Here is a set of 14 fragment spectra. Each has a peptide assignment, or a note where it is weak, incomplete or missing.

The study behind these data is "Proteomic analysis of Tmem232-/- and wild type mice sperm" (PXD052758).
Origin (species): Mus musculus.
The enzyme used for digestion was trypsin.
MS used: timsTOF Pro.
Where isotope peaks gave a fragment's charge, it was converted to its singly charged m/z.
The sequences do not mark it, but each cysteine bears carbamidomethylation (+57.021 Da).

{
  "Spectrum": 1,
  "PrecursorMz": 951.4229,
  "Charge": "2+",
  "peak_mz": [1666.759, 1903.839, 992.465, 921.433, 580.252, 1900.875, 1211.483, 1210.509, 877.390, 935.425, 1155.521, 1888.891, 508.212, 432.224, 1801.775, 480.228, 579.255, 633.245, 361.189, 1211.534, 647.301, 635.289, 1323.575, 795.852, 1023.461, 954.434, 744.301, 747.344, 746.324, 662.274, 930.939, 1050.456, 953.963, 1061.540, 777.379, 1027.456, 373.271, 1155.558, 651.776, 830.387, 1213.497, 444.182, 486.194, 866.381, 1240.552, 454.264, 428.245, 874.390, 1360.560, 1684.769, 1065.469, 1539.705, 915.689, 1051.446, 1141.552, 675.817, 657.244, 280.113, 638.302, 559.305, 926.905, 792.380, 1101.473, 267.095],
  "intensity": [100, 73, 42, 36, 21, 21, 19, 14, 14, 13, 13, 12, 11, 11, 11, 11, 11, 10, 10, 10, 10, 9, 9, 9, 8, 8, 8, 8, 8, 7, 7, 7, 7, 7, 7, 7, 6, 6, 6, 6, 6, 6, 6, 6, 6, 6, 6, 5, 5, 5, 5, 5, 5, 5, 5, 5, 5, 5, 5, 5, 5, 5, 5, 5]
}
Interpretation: GYVGMAICDGSSSQQWR
How sure: high
Competing matches: none
Assignments: 361.19 = y2, 480.23 = a5, 508.21 = b5, 579.26 = b6, 662.27 = y11^2+, 935.43 = y8, 1050.46 = y9, 1210.51 = y10, 1323.58 = y11

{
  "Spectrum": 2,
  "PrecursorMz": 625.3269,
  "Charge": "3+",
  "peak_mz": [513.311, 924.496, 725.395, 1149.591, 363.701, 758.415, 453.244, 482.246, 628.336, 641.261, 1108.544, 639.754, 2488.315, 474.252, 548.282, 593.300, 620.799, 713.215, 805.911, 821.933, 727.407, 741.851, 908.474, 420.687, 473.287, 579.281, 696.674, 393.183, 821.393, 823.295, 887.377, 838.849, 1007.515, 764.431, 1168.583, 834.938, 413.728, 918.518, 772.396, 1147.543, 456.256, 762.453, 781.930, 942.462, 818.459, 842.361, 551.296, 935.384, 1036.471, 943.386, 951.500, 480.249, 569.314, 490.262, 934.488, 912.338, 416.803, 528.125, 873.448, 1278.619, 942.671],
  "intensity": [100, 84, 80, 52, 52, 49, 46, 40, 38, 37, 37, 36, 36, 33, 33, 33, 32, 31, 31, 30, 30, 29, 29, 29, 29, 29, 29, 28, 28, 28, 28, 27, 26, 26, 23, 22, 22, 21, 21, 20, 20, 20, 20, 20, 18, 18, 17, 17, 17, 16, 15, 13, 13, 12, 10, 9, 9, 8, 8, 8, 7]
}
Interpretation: TLGSPHLSASPTPDPAVAR
How sure: high
Competing matches: none
Assignments: 413.73 = y8^2+, 453.24 = y9-18^2+, 513.31 = y5, 593.30 = b6, 628.34 = y6, 725.40 = y7, 805.91 = b17-18^2+, 951.50 = b10, 1149.59 = b12, 1168.58 = y12

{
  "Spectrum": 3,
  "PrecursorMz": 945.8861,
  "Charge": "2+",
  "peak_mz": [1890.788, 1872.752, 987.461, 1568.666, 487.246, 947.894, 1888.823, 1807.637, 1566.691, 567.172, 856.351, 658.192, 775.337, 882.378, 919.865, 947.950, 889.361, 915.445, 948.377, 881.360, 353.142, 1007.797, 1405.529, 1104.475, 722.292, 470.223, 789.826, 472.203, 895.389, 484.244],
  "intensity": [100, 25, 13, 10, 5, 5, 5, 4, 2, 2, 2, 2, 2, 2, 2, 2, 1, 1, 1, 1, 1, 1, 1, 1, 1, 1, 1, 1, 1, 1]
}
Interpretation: EPECCIDPCKDPNEK
How sure: low
Competing matches: none
Assignments: 470.22 = y4-17, 487.25 = y4, 658.19 = b5-18, 881.36 = y14^2+, 987.46 = y8

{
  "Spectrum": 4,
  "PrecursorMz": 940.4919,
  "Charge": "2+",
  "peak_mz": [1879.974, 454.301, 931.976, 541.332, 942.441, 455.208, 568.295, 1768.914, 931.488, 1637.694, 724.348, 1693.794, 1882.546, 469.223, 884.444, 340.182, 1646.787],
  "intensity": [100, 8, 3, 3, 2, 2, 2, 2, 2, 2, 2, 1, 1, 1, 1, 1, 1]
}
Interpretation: LPEEVSSGQQGNLSPPLK
How sure: high
Competing matches: none
Assignments: 340.18 = b3, 454.30 = y4, 469.22 = b4, 541.33 = y5, 568.30 = b5, 724.35 = b7-18, 931.49 = prec-18^2+, 931.98 = prec-17^2+, 1879.97 = prec

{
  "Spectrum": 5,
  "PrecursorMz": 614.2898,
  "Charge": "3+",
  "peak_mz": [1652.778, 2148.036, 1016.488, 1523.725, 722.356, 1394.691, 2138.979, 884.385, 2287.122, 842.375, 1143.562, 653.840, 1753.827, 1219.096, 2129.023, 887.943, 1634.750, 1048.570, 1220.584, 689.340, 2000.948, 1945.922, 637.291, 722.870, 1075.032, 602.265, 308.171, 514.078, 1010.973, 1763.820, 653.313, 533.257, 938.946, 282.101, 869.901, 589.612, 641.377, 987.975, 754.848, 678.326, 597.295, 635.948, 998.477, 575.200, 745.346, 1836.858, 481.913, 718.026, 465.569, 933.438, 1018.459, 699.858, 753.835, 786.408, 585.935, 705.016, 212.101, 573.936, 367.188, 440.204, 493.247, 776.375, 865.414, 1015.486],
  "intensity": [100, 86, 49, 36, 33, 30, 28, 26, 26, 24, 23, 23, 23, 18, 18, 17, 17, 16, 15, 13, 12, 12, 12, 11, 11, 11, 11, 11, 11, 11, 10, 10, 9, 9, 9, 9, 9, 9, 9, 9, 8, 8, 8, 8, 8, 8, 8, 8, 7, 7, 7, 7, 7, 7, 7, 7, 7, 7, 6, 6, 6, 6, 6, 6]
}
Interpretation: STEEQLHPGEAKEEEK
How sure: high
Competing matches: none
Assignments: 367.19 = y6^2+, 689.34 = y12-17^2+, 998.48 = y9-18, 1016.49 = y9, 1394.69 = y12, 1523.73 = y13, 1634.75 = y14-18, 1652.78 = y14, 1753.83 = y15

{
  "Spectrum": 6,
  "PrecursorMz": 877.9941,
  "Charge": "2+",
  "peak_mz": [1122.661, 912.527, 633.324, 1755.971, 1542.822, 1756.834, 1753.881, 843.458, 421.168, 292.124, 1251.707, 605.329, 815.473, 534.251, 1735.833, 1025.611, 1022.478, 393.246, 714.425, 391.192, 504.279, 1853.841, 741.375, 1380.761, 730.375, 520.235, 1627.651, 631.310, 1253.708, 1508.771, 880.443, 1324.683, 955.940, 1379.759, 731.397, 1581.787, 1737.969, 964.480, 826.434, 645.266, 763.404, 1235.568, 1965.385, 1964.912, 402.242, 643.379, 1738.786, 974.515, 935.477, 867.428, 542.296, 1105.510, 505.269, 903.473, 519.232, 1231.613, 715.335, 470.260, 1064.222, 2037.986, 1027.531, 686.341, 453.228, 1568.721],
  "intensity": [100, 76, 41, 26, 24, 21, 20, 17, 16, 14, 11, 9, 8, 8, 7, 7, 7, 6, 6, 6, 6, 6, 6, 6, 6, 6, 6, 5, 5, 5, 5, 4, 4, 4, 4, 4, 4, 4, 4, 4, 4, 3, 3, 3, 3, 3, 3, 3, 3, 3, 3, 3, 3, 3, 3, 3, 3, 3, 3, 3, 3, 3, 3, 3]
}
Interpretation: LRSQGSTLPPMLIWR
How sure: high
Competing matches: none
Assignments: 542.30 = b5, 730.38 = b7, 815.47 = y6, 826.43 = b8-17, 843.46 = b8, 912.53 = y7, 1025.61 = y8, 1380.76 = y12-18

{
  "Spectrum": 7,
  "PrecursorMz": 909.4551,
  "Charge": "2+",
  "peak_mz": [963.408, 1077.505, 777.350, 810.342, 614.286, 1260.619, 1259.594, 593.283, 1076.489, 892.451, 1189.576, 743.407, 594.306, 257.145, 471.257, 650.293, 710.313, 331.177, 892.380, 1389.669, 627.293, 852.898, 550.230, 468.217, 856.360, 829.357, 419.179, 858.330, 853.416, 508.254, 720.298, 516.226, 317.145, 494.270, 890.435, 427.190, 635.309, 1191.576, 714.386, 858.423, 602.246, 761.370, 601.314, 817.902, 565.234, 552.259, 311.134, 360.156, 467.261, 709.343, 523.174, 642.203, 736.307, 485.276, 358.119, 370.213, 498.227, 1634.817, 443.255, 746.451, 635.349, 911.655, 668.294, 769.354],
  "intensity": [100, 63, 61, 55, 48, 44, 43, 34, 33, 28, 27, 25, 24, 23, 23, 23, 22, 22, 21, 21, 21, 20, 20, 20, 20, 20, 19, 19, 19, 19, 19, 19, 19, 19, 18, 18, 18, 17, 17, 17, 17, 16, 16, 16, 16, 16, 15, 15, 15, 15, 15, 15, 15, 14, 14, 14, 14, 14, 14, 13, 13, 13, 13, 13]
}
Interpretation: IASTGGAALIADYGHDGTK
How sure: high
Competing matches: none
Assignments: 317.15 = int. ASTG, 614.29 = y6, 777.35 = y7, 852.90 = y18^2+, 892.38 = y8, 963.41 = y9, 1076.49 = y10, 1189.58 = y11, 1260.62 = y12

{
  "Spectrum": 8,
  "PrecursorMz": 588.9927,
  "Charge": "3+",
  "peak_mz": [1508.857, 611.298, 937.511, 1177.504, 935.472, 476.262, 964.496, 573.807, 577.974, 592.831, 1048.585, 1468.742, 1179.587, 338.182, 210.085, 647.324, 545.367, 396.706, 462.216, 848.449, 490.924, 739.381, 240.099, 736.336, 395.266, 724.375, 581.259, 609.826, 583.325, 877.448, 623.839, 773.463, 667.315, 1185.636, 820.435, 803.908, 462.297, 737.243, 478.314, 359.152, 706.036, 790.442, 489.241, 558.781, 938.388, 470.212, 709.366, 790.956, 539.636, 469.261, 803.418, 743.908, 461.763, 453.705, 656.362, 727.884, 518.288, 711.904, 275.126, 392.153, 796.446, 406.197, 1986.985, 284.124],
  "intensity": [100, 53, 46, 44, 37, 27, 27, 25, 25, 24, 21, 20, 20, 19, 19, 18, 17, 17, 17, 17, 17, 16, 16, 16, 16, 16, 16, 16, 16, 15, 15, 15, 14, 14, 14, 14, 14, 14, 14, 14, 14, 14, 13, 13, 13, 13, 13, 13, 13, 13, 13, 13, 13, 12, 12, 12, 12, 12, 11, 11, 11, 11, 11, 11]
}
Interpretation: NAAPILHLSGMDVTVVK
How sure: high
Competing matches: none
Assignments: 240.10 = b3-17, 338.18 = int. HLS, 395.27 = int. APIL, 545.37 = y5, 583.33 = prec-17^3+, 790.44 = y15^2+, 848.45 = y8, 935.47 = y9, 1048.59 = y10, 1185.64 = y11, 1508.86 = y14

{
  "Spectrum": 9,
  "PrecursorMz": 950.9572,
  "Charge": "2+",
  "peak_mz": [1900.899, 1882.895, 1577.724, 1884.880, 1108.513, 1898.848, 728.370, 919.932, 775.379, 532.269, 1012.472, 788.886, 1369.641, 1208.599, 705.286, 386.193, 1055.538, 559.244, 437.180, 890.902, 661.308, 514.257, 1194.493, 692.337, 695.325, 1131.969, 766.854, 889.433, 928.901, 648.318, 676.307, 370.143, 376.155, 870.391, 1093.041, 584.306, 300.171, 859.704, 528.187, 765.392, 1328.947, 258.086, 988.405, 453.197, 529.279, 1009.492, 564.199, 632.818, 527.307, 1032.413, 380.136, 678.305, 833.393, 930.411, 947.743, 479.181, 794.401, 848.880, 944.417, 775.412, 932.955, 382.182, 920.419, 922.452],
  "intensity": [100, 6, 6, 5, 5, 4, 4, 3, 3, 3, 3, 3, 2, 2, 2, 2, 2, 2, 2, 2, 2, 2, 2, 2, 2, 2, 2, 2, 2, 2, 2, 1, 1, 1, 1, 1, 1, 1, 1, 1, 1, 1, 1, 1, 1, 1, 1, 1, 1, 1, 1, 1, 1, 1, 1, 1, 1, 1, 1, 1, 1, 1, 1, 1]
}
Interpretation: EKLCYVGYNIEQEQK
How sure: low
Competing matches: none
Assignments: 514.26 = y4-18, 532.27 = y4, 661.31 = y5, 676.31 = b5-18, 775.38 = b6-18, 833.39 = b7-17, 1108.51 = y9, 1369.64 = b11, 1900.90 = prec

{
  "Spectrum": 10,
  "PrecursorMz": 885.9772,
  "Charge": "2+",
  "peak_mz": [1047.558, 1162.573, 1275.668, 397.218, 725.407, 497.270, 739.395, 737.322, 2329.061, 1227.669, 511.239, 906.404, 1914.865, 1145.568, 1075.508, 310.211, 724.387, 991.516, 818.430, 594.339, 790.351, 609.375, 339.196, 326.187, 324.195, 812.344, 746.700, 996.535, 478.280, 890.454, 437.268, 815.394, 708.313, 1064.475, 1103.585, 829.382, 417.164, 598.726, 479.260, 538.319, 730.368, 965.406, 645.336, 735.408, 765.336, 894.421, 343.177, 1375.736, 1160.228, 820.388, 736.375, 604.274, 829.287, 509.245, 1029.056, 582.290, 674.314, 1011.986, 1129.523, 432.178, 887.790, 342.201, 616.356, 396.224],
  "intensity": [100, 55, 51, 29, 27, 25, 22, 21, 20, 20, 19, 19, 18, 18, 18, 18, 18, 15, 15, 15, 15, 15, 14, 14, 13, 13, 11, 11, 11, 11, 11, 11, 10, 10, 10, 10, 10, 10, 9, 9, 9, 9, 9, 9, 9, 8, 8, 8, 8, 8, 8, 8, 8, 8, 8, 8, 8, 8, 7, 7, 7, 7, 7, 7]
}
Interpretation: WPLVIDPSGQAATFLR
How sure: high
Competing matches: none
Assignments: 310.21 = int. PLV, 397.22 = b3, 478.28 = b4-18, 538.32 = int. PLVID, 609.38 = b5, 735.41 = y14-18^2+, 1047.56 = y10, 1145.57 = y11-17, 1162.57 = y11, 1275.67 = y12

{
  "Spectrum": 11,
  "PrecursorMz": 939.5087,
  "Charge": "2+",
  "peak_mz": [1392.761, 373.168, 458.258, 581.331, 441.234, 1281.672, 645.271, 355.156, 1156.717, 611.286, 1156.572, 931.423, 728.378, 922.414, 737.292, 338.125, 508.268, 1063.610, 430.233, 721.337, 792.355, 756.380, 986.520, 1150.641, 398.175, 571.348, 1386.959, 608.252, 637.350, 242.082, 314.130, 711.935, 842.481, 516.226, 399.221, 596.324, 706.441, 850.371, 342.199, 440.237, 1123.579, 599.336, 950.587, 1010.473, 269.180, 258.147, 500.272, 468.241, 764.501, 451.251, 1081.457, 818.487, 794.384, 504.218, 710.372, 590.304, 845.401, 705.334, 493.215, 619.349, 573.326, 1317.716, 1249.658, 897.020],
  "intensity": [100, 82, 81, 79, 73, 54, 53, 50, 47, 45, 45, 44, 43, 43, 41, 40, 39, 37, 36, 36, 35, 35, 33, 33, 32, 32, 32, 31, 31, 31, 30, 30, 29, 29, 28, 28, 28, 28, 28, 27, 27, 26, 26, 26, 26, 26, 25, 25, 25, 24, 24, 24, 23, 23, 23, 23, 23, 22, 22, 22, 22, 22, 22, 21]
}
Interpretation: SLDGLLESDLEYLALVK
How sure: high
Competing matches: none
Assignments: 355.16 = b4-18, 373.17 = b4, 399.22 = int. LDGL, 468.24 = b5-18, 581.33 = b6-18, 599.34 = b6, 706.44 = y6, 710.37 = b7-18, 728.38 = b7, 1063.61 = y9, 1150.64 = y10, 1392.76 = y12

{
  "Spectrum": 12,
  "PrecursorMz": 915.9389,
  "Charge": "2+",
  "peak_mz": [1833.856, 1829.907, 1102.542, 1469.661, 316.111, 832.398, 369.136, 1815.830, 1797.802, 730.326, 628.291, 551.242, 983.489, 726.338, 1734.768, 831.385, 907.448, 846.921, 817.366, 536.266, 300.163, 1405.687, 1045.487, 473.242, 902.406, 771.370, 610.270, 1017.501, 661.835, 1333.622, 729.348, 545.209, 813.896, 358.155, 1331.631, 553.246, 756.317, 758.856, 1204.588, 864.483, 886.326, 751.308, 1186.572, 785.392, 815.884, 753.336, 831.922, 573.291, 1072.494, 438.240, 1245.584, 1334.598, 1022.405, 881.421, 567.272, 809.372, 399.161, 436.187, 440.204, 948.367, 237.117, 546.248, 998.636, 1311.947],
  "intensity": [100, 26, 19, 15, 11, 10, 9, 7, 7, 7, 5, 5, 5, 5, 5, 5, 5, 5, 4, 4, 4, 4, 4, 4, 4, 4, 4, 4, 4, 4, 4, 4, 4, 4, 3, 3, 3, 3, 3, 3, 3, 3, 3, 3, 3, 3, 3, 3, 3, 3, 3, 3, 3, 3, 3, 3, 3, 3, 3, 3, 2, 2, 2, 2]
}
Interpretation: ALDEAQTGTITYEQYK
How sure: high
Competing matches: none
Assignments: 438.24 = y3, 567.27 = y4, 628.29 = b6, 729.35 = b7, 730.33 = y5, 831.39 = y6, 1102.54 = y9, 1186.57 = y10-17, 1331.63 = y11

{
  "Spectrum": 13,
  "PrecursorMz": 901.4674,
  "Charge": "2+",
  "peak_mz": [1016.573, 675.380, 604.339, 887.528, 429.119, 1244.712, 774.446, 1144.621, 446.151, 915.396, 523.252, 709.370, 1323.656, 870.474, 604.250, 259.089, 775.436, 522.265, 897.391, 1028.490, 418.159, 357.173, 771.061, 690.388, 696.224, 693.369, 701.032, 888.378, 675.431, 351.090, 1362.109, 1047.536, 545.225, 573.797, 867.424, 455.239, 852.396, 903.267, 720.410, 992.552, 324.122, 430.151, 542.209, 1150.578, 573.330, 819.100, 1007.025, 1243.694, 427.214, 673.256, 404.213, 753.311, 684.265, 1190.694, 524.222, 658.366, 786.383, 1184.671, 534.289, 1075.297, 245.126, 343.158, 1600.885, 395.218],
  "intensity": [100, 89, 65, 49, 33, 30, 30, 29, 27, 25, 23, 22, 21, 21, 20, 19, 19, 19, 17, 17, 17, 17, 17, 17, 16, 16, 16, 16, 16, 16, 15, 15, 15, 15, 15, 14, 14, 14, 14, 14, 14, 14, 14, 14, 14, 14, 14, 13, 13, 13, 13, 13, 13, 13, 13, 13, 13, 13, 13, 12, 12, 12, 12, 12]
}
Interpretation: SNDEIVQELVASIQTR
How sure: very high
Competing matches: none
Assignments: 357.17 = int. VQE, 418.16 = a4, 429.12 = b4-17, 446.15 = b4, 542.21 = b5-17, 604.34 = y5, 675.38 = y6, 774.45 = y7, 887.53 = y8, 897.39 = b8-18, 915.40 = b8, 1016.57 = y9, 1028.49 = b9, 1144.62 = y10, 1243.69 = y11

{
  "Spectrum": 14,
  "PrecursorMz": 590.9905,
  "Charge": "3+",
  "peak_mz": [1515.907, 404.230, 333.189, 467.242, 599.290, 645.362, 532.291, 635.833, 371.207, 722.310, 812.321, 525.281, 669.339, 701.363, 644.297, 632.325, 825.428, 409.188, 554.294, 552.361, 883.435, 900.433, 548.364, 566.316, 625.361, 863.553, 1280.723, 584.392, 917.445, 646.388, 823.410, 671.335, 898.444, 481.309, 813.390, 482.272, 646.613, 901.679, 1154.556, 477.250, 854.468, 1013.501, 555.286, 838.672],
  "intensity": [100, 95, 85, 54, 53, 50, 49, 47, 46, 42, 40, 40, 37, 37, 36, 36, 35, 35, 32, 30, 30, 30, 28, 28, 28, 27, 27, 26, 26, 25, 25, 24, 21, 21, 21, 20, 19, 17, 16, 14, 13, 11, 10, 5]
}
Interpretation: VDMKPAGNSLLLGAAWK
How sure: high
Competing matches: none
Assignments: 333.19 = y2, 404.23 = y3, 532.29 = y5, 555.29 = b11-17^2+, 645.36 = y6, 813.39 = b8, 900.43 = b9, 1013.50 = b10, 1280.72 = y13-17